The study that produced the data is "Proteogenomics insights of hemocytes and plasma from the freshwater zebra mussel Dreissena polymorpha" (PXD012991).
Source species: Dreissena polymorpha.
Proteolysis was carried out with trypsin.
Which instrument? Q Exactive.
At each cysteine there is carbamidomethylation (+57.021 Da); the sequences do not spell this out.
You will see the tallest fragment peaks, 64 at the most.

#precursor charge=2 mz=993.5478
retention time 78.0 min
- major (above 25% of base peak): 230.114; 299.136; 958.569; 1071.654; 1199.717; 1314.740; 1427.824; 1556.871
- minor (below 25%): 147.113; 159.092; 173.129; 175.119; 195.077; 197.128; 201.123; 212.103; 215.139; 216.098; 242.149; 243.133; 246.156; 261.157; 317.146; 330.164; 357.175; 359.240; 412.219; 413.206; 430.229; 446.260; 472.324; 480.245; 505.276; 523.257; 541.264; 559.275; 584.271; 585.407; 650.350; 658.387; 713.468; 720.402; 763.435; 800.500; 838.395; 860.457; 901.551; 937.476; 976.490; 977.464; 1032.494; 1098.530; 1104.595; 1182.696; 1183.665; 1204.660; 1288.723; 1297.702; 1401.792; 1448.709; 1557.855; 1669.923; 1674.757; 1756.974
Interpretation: TQSLEIDQLGTSQLLLAR (firm, 99%)
PTMs: none
Theoretical neutral mass: 1985.0793 Da
Precursor error: +0.9 ppm
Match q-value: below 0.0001
Taxon: Dreissena polymorpha
Matched peaks:
y1 175.119
y2 246.156
y3 359.240
y4 472.324
y5 585.407
y6 713.468
y7 800.500
y8 901.551
y9 958.569
y10 1071.654
y11 1199.717
y12 1314.740
y13 1427.824
y14 1556.871
y16 1756.974
b2 230.114
b3 317.146
b4 430.229
b5 559.275
y11-NH3 1182.696
y12-NH3 1297.702
b2-H2O 212.103
b3-H2O 299.136
b4-H2O 412.219
b4-NH3 413.206
b5-H2O 541.264
internal SL-CO 173.129
internal SL 201.123
internal LE-CO 215.139
internal QS 216.098
internal QL 242.149
internal LE 243.133
internal SLE 330.164
internal IDQ 357.175